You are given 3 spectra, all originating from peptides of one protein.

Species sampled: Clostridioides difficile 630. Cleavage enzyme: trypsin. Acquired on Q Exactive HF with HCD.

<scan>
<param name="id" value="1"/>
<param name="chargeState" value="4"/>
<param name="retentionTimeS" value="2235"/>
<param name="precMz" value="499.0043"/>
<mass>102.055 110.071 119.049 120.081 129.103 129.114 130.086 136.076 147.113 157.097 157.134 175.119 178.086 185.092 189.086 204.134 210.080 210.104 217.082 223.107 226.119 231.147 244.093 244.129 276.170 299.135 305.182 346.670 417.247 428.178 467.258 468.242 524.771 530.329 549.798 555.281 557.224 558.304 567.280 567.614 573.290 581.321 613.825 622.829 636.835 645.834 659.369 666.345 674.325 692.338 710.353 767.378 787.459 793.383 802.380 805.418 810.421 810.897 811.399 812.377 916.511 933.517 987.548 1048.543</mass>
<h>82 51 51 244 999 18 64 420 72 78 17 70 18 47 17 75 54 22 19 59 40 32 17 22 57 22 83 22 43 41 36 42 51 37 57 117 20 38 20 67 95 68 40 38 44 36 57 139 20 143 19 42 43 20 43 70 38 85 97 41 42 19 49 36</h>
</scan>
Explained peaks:
102.055 Imm-E
110.071 Imm-H
120.081 Imm-F
129.103 y1-H2O
130.086 y1-NH3
136.076 Imm-Y
147.113 y1
157.097 PS-CO internal
185.092 PS internal
204.134 y2
244.093 NE internal
244.129 DK internal
276.170 b2
299.135 PSN internal
305.182 y3
346.670 y6++
428.178 PSNE internal
467.258 y8++
468.242 y4
524.771 y9++
555.281 y5
573.290 y15+++
581.321 y10++
636.835 y11-H2O++
645.834 y11++
674.325 y6-H2O
692.338 y6
710.353 y12++
767.378 y13++
802.380 y14-NH3++
805.418 y7
810.897 y14++
811.399 y14++ iso1
933.517 y8
1048.543 y9
Proposed peptides: {"FKPSNEEIDKLHSYTGK": 0.99}

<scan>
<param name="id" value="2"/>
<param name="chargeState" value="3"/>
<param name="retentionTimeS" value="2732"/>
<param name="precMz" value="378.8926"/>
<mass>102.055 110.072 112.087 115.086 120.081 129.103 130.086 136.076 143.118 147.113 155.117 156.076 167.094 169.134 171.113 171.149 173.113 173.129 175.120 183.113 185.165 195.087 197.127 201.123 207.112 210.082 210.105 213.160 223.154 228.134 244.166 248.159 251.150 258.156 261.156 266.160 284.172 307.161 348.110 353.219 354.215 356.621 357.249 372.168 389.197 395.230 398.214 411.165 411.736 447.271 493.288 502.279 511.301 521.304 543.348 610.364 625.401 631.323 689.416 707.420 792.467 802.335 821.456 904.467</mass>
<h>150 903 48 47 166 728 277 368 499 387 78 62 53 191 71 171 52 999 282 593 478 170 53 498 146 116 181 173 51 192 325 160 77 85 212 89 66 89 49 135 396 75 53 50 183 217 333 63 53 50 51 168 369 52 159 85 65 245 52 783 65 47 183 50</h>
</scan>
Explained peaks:
110.072 Imm-H
129.103 y1-H2O
130.086 y1-NH3
147.113 y1
167.094 HG-CO internal
169.134 PV-CO internal
173.129 a2
183.113 b2-H2O
185.165 VL-CO internal
195.087 HG internal
197.127 PV internal
201.123 b2
213.160 VL internal
223.154 LH-CO internal
228.134 LN internal
251.150 LH internal
261.156 y3
354.215 y7++
398.214 y4
447.271 PVLH internal
502.279 y10-H2O++
511.301 y5
610.364 y6
707.420 y7
821.456 y8
Proposed peptides: {"ISLNPVLHGGK": 0.99}

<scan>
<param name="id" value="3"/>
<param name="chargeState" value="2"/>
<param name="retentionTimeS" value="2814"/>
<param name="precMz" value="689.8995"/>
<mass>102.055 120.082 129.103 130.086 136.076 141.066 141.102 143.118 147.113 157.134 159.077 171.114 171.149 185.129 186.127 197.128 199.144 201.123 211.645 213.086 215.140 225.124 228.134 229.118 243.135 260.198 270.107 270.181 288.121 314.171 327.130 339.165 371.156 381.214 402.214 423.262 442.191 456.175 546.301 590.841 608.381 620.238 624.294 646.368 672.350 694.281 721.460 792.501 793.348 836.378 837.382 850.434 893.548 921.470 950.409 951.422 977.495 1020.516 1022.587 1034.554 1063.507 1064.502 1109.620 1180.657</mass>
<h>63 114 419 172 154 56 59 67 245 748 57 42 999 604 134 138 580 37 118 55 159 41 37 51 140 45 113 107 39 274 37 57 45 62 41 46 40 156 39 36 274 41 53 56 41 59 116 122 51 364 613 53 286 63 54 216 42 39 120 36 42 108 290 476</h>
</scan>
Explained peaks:
102.055 Imm-E
129.103 y1-H2O
130.086 y1-NH3
136.076 Imm-Y
141.066 AS-H2O internal
143.118 VA-CO internal
147.113 y1
157.134 AI-CO internal
159.077 AS internal
171.114 VA internal
171.149 a2
185.129 AI internal
199.144 b2
260.198 y2
270.107 ASE-H2O internal
270.181 b3
288.121 ASE internal
423.262 y3
590.841 y10++
608.381 y4
721.460 y5
792.501 y6
893.548 y7
1022.587 y8
1109.620 y9
1180.657 y10
Proposed peptides: {"VVASETAIK[Carbamidomethyl]YLK": 0.90}

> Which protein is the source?
Oxidoreductase (CD630_16230, Q186H7).

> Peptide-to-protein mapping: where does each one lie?
VVASETAIKYLK (104-115), ISLNPVLHGGK (332-342), FKPSNEEIDKLHSYTGK (379-395).

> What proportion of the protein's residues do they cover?
40 of its 843 residues (5%).